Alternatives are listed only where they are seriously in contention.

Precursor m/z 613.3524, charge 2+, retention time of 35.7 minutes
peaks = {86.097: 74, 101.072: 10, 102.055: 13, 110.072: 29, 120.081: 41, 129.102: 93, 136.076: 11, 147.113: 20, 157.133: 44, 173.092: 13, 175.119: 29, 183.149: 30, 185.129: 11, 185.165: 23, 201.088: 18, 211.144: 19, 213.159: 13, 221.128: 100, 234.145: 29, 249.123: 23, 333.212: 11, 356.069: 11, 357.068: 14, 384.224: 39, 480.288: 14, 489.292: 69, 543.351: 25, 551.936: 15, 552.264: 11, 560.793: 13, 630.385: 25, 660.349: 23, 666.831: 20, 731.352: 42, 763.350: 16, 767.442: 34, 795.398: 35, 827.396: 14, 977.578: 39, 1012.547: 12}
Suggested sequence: TFPLHSPIVSK, 99%
Modified residues: none | Formula: C58H92N14O15 | Theoretical neutral mass: 1224.6867 Da | Explained intensity: 67% | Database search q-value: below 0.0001 | Protein match: Large ribosomal subunit protein bL19 (rplS, Q0RDP5) | Taxon: Frankia alni | Neutral mass: 1224.690 Da | Stretches of unproven order: T1-F2, P3-L4, P7-I8
Explained peaks: 86.10 = imm(L/I); 110.07 = imm(H); 120.08 = imm(F); 129.10 = y1-H2O; 147.11 = y1; 183.15 = internal-PL-CO; 185.17 = internal-IV-CO; 211.14 = internal-PL; 213.16 = internal-IV; 221.13 = a2; 234.15 = y2; 249.12 = b2; 333.21 = y3; 384.22 = y7 2+; 480.29 = y9-H2O 2+; 489.29 = y9 2+; 543.35 = y5; 630.39 = y6; 767.44 = y7; 977.58 = y9

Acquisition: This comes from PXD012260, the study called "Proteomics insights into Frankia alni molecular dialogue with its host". The sample was obtained from Frankia alni ACN14a. Digested with trypsin. The experiment used Q Exactive as its mass spectrometer.